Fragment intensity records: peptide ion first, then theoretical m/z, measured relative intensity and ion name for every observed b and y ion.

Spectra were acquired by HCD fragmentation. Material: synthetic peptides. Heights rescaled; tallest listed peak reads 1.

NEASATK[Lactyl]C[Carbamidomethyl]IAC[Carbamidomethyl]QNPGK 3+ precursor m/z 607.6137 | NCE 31
147.113/0.31 <y1>
204.134/0.27 <y2>
208.119/0.01 <y4++>
244.093/0.53 <b2>
301.187/0.97 <y3>
315.130/0.30 <b3>
387.685/0.12 <b7++>
402.162/0.06 <b4>
415.230/0.24 <y4>
444.224/0.01 <y8++>
467.700/0.01 <b8++>
473.199/0.11 <b5>
524.242/0.01 <b9++>
543.289/0.32 <y5>
574.247/0.13 <b6>
624.297/0.04 <y10++>
774.356/0.02 <y7>
774.363/1.00 <b7>
789.374/0.01 <y14++>
887.440/0.06 <y8>
934.393/0.01 <b8>
1118.515/0.01 <b10>

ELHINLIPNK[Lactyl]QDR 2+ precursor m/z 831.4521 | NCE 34
175.119/0.26 <y1>
380.193/0.88 <b3>
493.277/0.12 <b4>
607.320/0.12 <b5>
710.389/0.09 <y11++>
720.404/0.18 <b6>
829.416/1.00 <y6>
833.488/0.07 <b7>
942.500/0.30 <y7>
1055.584/0.16 <y8>
1169.627/0.75 <y9>
1282.711/0.41 <y10>

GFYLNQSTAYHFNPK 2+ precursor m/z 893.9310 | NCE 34
147.113/0.78 <y1>
205.097/0.51 <b2>
244.166/0.88 <y2>
358.208/0.44 <y3>
368.160/1.00 <b3>
642.336/0.42 <y5>
805.399/0.33 <y6>
876.436/0.66 <y7>
977.484/0.57 <y8>
1064.516/0.73 <y9>
1306.617/0.67 <y11>

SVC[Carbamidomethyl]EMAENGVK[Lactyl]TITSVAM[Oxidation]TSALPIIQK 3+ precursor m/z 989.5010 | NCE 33
147.113/0.33 <y1>
187.108/0.10 <b2>
275.171/0.16 <y2>
388.255/0.18 <y3>
598.392/1.00 <y5>
711.476/0.16 <y6>
782.513/0.15 <y7>
869.545/0.20 <y8>
970.593/0.16 <y9>
978.366/0.11 <b9>
1188.666/0.13 <y11>

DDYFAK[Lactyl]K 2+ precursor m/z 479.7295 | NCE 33
147.113/0.23 <y1>
231.061/0.38 <b2>
283.171/0.02 <y4++>
347.229/0.67 <y2>
394.124/0.07 <b3>
418.266/0.88 <y3>
565.334/1.00 <y4>
728.398/0.33 <y5>
843.425/0.04 <y6>

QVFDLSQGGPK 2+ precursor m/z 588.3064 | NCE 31
147.113/0.54 <y1>
228.134/0.21 <b2>
244.166/0.26 <y2>
287.153/0.01 <y6++>
301.187/0.15 <y3>
358.208/0.18 <y4>
375.203/0.02 <b3>
486.267/0.13 <y5>
490.230/0.02 <b4>
573.299/0.57 <y6>
603.314/0.01 <b5>
686.383/0.46 <y7>
690.346/0.02 <b6>
801.410/0.50 <y8>
875.426/0.33 <b8>
948.479/1.00 <y9>
1047.547/0.06 <y10>

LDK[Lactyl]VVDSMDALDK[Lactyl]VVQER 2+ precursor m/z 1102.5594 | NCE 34
175.119/0.37 <y1>
229.118/0.16 <b2>
304.162/0.10 <y2>
429.234/1.00 <b3>
432.220/0.21 <y3>
528.303/0.14 <b4>
531.289/0.18 <y4>
630.357/0.09 <y5>
830.473/0.33 <y6>
945.500/0.13 <y7>
1058.584/0.11 <y8>
1129.621/0.22 <y9>
1244.648/0.15 <y10>
1462.721/0.09 <y12>
1577.748/0.15 <y13>
1676.816/0.13 <y14>